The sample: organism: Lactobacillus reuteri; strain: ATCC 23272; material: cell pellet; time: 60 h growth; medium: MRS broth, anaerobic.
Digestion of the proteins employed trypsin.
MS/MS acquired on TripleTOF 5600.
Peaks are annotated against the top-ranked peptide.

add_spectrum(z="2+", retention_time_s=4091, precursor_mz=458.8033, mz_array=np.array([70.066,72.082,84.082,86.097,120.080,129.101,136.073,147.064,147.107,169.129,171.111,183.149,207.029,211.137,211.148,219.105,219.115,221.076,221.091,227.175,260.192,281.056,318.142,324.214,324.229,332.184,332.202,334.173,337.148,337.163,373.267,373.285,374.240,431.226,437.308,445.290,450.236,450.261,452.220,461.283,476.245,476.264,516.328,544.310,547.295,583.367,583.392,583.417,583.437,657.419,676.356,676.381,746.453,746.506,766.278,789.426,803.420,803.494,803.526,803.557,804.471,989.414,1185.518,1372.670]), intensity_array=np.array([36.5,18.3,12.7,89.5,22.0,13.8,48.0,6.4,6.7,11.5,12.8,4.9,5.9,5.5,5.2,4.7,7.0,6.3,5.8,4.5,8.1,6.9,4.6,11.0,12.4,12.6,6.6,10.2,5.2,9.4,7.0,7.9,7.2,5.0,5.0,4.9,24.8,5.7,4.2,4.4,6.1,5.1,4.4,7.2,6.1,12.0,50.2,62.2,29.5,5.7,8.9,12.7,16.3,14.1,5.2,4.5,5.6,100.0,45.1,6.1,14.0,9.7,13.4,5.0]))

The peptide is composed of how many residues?
8 residues in total.

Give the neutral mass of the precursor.
Take the m/z, subtract 1.00728, multiply what remains by 2, and you get 915.592 Da.

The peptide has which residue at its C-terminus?
It is lysine (K).

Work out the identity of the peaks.
147.107  y1 +K
260.192  y2 +L
373.285  y3 +L
583.417  y5 +PI
746.506  y6 +Y
803.494  y7 +G
171.111  b2 +IG
334.173  b3 +Y
431.226  b4 +P
544.310  b5 +I
657.419  b6 +L
129.101  y1-H2O
318.142  internal GYP
324.229  internal PIL
437.308  internal PILL
70.066  imm(P)
84.082  imm(K-NH3)
86.097  imm(L/I)
136.073  imm(Y)

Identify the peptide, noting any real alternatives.
IGYPILLK (95%); or IGYPILIK (5%)
These differ only by I and L, which have the same mass.

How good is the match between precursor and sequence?
The theoretical value, m/z 458.7969, yields a relative error of +13.8 ppm.

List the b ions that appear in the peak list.
b2, b3, b4, b5 and b6.

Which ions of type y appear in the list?
y1, y2, y3, y5, y6 and y7.

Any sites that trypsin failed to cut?
No missed sites.